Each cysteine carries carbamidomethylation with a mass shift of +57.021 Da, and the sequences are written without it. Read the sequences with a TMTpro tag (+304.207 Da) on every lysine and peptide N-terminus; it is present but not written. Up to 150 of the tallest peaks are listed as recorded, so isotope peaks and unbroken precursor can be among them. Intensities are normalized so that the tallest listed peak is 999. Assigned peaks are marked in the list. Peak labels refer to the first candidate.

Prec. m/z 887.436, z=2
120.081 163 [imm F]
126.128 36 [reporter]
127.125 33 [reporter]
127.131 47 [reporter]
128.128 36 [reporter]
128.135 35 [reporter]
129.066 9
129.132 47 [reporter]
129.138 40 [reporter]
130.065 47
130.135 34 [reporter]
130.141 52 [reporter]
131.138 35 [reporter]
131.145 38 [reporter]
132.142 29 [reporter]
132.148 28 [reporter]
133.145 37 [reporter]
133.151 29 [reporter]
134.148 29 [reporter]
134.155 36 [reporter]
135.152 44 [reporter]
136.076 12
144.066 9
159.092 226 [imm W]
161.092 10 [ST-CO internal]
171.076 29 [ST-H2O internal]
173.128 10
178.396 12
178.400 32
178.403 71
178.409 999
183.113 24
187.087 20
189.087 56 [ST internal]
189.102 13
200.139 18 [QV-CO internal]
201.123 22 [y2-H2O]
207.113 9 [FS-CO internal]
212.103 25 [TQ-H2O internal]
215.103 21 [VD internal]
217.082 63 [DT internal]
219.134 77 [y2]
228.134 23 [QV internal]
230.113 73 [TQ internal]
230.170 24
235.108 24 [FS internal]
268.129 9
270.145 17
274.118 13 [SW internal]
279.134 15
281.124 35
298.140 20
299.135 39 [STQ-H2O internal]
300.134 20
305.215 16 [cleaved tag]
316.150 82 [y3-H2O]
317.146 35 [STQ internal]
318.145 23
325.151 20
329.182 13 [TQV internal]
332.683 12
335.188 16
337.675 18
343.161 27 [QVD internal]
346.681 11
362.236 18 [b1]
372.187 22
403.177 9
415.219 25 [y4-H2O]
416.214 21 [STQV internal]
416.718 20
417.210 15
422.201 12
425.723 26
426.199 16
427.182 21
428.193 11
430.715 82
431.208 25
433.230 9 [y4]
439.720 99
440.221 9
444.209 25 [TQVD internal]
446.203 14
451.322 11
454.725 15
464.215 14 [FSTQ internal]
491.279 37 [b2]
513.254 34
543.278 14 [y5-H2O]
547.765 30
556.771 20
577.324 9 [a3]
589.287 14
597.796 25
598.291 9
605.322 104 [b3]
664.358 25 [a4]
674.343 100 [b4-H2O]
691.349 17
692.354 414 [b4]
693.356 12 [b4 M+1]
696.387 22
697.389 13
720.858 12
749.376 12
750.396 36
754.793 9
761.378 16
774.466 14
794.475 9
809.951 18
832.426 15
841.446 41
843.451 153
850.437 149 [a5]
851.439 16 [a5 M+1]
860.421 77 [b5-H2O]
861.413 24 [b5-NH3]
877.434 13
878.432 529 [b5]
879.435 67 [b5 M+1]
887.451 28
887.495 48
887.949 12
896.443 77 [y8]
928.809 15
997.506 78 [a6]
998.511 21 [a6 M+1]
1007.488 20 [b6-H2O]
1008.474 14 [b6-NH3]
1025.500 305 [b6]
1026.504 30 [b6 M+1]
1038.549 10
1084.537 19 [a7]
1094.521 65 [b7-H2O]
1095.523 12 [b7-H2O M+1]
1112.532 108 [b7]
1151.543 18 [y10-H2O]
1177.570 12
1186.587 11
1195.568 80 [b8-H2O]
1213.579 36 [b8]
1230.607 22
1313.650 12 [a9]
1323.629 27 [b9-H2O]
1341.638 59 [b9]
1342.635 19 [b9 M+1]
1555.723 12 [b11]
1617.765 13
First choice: GENSWFSTQVDTV, probability 99%
Mods: only the fixed ones
Formula: C72[13C]7H117N17[15N]2O27
Calculated mass: 1772.8542 Da
Bonds covered: 10 of 12
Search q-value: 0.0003
Protein: Amino acid transporter heavy chain SLC3A2 (SLC3A2, P08195)
Location: 314-326
Organism: Homo sapiens
Measured neutral mass: 1772.857 Da
Peptide ends: one end was not made by the enzyme

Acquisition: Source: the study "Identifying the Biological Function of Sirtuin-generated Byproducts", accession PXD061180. The specimen is from Homo sapiens. Sample details: strain: HCT116; material: cell lysate; extract: soluble fraction after 48-58 °C heat gradient; multiplexed treatments: water control, O-acetyl-ADP-ribose, ADP-ribose, nicotinamide, NAD, AMP (1 mM each). The enzyme used for digestion was trypsin. MS/MS on Orbitrap Fusion Lumos, fragmentation by HCD.